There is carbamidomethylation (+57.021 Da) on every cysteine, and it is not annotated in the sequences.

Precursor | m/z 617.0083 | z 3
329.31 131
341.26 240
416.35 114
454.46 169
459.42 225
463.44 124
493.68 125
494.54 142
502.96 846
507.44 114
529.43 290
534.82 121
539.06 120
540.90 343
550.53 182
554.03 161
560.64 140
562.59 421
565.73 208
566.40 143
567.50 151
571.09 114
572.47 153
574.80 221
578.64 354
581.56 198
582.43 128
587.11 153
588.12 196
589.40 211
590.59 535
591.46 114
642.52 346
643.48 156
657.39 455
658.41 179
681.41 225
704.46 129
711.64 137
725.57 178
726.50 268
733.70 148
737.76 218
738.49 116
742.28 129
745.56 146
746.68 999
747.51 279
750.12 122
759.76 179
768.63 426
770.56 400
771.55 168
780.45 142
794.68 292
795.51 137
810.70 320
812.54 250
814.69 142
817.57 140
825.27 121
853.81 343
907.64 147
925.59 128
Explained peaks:
* 725.57 = y(6)
* 812.54 = y(7)
* 925.59 = y(8)
* 578.64 = y(15)(3+)
* 329.31 = a(3)
* 562.59 = b(10)(2+) or b(15)-H2O(3+)
Sequence: DIKPEN[Deamidated]LLISHNDVLK - 55%; alternatively DIKPENLLISHNDVLK at M+1 - 15%; alternatively something unlisted - 30%

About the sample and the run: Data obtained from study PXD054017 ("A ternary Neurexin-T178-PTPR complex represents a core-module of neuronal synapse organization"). The study covers Mus musculus and Rattus norvegicus. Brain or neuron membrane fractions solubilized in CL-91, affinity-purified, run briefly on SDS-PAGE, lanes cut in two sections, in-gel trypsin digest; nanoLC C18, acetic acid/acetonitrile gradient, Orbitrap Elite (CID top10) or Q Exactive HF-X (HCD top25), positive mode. Experimental condition: material: brain membrane fraction; genotype: NRX3 knockout; treatment: affinity purification with anti-NRX3; method: Orbitrap Elite, CID top10. The peptides come from proteins digested with trypsin. How were the ions fragmented? By CID. Fragments were measured at unit resolution, so match them within 0.5 m/z.